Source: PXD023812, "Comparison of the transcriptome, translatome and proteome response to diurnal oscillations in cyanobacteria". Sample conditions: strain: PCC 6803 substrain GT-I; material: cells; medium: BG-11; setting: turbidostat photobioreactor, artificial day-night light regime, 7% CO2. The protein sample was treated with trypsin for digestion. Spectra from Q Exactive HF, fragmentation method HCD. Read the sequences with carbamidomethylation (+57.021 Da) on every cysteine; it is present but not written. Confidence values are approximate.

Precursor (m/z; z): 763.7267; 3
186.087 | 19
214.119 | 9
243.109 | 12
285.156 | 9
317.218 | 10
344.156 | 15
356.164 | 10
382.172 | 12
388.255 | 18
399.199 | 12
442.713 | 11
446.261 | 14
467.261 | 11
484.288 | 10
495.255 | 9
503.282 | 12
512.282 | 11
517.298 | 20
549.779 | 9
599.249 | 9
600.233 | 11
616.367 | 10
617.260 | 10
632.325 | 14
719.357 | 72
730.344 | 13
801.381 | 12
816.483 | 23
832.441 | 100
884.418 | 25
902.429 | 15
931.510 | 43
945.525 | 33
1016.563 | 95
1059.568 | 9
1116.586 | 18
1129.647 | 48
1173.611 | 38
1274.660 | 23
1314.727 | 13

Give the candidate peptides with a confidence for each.
#1 QMLEDIATLTGGQVISEDAGLK [99%]

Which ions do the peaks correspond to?
317.218 (y(3)), 388.255 (y(4)), 503.282 (y(5)), 632.325 (y(6)), 719.357 (y(7)), 832.441 (y(8)), 931.510 (y(9)), 1059.568 (y(10)), 1116.586 (y(11)), 1173.611 (y(12)), 1274.660 (y(13)), 617.260 (b(5)), 730.344 (b(6)), 801.381 (b(7)), 902.429 (b(8)), 356.164 (b(3)-NH3), 599.249 (b(5)-H2O), 600.233 (b(5)-NH3), 884.418 (b(8)-H2O), 186.087 (GQ internal), 243.109 (GGQ internal), 285.156 (GQV internal), 344.156 (TGGQ internal)

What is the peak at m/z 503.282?
m/z 503.282 represents y(5), namely the last 5 residues (DAGLK), charge 1+.

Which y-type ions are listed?
y3, y4, y5, y6, y7, y8, y9, y10, y11, y12 and y13.